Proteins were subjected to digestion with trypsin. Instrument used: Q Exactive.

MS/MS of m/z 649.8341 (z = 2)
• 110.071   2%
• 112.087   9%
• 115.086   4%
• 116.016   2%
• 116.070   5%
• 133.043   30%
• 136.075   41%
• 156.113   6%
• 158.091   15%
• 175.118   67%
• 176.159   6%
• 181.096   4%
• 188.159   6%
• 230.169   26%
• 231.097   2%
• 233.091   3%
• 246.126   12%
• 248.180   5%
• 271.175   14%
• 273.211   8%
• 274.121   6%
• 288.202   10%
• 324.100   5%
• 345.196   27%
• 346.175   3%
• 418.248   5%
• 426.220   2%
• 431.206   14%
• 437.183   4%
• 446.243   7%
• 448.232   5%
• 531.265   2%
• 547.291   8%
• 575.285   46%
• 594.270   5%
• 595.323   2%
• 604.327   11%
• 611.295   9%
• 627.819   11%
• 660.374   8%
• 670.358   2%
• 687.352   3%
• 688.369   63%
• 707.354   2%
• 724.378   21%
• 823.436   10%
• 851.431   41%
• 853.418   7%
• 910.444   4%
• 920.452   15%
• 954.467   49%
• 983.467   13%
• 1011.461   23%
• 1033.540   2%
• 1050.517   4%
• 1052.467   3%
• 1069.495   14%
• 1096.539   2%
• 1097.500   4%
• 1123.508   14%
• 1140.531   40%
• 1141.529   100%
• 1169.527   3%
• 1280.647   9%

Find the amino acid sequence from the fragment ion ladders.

From precursor m/z 649.8341 and charge 2+, the neutral mass comes to 1297.654 Da.

y-ion ladder, read starting at the C-terminus, from H2O plus a proton (19.018):
y1 175.118: +156.100 = R
y2 288.202: +113.084 = L/I
y3 448.232: +160.030 = C(+57.02)
y4 611.295: +163.063 = Y
y5 724.378: +113.083 = L/I
y6 853.418: +129.040 = E
y7 954.467: +101.049 = T
From the end of the y ladder to the whole peptide (MH+): 344.19 = D with the terminal +229.16

b series (read from the N-terminus; start 1.007, a proton):
b1 345.196: +344.189 = D with the terminal +229.16
b2 446.243: +101.047 = T
b3 575.285: +129.042 = E
b4 688.369: +113.084 = L/I
b5 851.431: +163.062 = Y
b6 1011.461: +160.030 = C(+57.02)
Gap between the last b ion and the whole peptide (MH+, less water): 269.19 = maybe L/I + R; order not shown

Assigned peptide [TMT6plex]-DTELYC[Carbamidomethyl]LR, theoretical mass 1297.654 Da. Note that the steps do not separate L from I.

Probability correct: 0.99
Fragment assignments:
y1: 175.118
b4: 688.369
y7: 954.467
b3: 575.285
b5: 851.431
Y immonium: 136.075
C(cam) immonium: 133.043
b1: 345.196
intact tag: 230.169
b6: 1011.461
y5: 724.378
y1-NH3: 158.091
y3-NH3: 431.206
y2-NH3: 271.175
a6: 983.467
internal C[Carbamidomethyl]L-CO: 246.126
a5: 823.436
y2: 288.202
y4: 611.295
R-NH3 immonium: 112.087
a4: 660.374
a3: 547.291
y6: 853.418
b2: 446.243
internal C[Carbamidomethyl]L: 274.121
y3: 448.232
a2: 418.248
y4-NH3: 594.270
internal YC[Carbamidomethyl]: 324.100
internal LYC[Carbamidomethyl]: 437.183
internal TE: 231.097
b4-H2O: 670.358
y5-NH3: 707.354